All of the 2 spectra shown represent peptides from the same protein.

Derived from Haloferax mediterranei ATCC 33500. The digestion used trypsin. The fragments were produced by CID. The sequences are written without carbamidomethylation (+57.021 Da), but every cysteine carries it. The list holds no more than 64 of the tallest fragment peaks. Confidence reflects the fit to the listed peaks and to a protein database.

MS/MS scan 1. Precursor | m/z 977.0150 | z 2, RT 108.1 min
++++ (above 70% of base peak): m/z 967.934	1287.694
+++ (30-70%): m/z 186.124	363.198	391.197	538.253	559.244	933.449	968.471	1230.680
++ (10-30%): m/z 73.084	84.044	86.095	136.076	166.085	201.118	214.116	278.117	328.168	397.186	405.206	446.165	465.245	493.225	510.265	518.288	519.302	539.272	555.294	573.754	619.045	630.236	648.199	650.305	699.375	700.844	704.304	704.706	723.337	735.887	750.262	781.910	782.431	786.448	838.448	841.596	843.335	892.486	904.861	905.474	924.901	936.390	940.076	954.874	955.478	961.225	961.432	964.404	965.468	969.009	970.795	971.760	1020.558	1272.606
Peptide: GGYLFQGPIQNLFLTER (near certain)
Fragment ions:
mz,ion
84.044,immonium E-H2O
86.095,immonium L/I
136.076,immonium Y
278.117,b3
363.198,a4
391.197,b4
405.206,y3
510.265,a5
518.288,y4
538.253,b5
699.375,y12-H2O++
723.337,b7
781.910,y13++
838.448,y14++
892.486,y7
1020.558,y8
1230.680,y10
1287.694,y11

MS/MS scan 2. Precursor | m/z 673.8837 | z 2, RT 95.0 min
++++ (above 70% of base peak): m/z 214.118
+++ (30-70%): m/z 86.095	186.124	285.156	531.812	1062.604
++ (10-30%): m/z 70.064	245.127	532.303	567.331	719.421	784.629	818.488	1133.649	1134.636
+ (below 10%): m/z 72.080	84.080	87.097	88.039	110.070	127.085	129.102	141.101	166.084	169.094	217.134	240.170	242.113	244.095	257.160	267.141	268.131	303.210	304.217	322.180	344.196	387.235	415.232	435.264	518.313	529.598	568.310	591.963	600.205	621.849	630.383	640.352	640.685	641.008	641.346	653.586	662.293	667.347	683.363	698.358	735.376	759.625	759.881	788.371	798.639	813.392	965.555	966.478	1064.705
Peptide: NVAPFVGNLIFR (near certain)
Fragment ions:
mz,ion
70.064,immonium P
72.080,immonium V
86.095,immonium L/I
87.097,immonium L/I isotope
186.124,a2
214.118,b2
217.134,int PF-CO
245.127,int PF
257.160,a3
267.141,b3-H2O
268.131,b3-NH3
285.156,b3
344.196,int PFV
415.232,int VAPF
531.812,y9++
567.331,y10++
667.347,b7-H2O
719.421,y6
818.488,y7
965.555,y8
1062.604,y9
1133.649,y10

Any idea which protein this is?
Fe3+-hydroxamate ABC transporter substrate-binding protein (HFX_1529, I3R4S6).

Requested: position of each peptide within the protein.
NVAPFVGNLIFR (183-194), GGYLFQGPIQNLFLTER (358-374).

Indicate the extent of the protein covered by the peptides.
29 of 407 residues covered (7%).